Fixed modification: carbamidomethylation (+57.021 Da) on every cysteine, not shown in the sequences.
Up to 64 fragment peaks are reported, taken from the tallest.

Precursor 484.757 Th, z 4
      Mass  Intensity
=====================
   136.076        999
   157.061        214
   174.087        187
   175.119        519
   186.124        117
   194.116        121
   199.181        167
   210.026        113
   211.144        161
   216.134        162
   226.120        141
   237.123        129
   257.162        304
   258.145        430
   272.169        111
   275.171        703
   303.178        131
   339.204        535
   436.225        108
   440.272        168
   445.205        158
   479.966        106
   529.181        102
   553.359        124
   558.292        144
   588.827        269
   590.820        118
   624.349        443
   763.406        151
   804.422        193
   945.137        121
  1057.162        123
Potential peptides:
#1 NSKDLMAKERPTYVQR	90%
Modified residues: none | Elemental formula: C82H138N26O26S | Calculated monoisotopic mass: 1934.9996 Da | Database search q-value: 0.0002 | Source protein: Uncharacterized protein (LtaPh_1507700, A0A640KDV4) | Location: 456-471 | Organism: Leishmania tarentolae
Peak labels: 175.119 y1, 303.178 y2, 763.406 y6, 588.827 y9(2+), 624.349 y10(2+), 445.205 b4, 558.292 b5, 436.225 b8-17(2+), 174.087 a2, 216.134 int(SK), 258.145 int(KE), 136.076 Y immonium

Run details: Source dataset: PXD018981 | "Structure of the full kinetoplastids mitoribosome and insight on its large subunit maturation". The study's record names Leishmania tarentolae and Trypanosoma cruzi cruzi. Digested with trypsin. The measurements used Q Exactive as the mass spectrometer and HCD for fragmentation.